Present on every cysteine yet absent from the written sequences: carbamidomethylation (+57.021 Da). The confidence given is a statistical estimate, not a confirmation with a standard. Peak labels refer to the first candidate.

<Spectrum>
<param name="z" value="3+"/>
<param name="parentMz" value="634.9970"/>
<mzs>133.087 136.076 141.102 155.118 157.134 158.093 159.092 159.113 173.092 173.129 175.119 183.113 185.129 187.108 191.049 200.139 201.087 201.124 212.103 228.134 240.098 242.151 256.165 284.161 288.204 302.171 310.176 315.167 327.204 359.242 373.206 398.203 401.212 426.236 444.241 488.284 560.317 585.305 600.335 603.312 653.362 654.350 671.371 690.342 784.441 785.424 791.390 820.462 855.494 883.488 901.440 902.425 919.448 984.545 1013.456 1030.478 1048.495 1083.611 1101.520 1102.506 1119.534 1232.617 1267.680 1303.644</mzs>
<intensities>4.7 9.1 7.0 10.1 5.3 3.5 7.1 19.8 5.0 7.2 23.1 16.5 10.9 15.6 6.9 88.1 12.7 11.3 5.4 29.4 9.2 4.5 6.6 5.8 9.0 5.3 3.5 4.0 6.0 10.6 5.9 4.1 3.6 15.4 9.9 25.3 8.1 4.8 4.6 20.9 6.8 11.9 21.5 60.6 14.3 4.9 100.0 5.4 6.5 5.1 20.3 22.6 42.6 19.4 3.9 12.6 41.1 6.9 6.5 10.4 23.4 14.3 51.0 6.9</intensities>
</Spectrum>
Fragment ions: 791.390 = y7+, 200.139 = a2+, 690.342 = y6+, 919.448 = y8+, 1048.495 = y9+, 228.134 = b2+, 488.284 = y4+, 1119.534 = y10+, 175.119 = y1+, 902.425 = y8-NH3+, 671.371 = b7+, 603.312 = y5+, 901.440 = y8-H2O+, 984.545 = b10+, 183.113 = int IS-H2O, 1232.617 = y11+, 201.087 = int AE, 1030.478 = y9-H2O+, 654.350 = b7-NH3+, 201.124 = int IS, 185.129 = int IA, 359.242 = y3+, 1102.506 = y10-NH3+, 288.204 = y2+, 173.129 = int IS-CO, 1303.644 = y12+, 653.362 = b7-H2O+, 256.165 = int IAA, 1101.520 = y10-H2O+, 855.494 = b9+, 327.204 = int AALA, 373.206 = int STIA, 284.161 = int IST-H2O, 157.134 = int IA-CO, 302.171 = int IST, 173.092 = int AE-CO, 585.305 = y5-H2O+, 600.335 = b6+, 398.203 = b4-H2O+, 315.167 = b3+, 158.093 = y1-NH3+
Assignment: NISTIAALAEQTSDEALR [0.99]
Elemental formula: C79H135N23O31; Mass error: -0.1 ppm; Matched intensity: 77%; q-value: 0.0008; Observed mass: 1901.969 Da

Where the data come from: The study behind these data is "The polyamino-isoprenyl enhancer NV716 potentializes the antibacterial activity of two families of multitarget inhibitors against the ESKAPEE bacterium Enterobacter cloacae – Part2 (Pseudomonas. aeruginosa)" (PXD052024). organism=Pseudomonas aeruginosa BWHPSA046. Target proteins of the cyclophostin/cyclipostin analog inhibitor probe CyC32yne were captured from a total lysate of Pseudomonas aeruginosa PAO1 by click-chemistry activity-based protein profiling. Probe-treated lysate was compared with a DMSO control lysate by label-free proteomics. Recorded for this sample: strain: PAO1; material: total cell lysate; extract: streptavidin enrichment of desthiobiotin-clicked proteins. Protease: trypsin. Measured on Q Exactive Plus. Note that fragments of known charge are reported as if singly charged.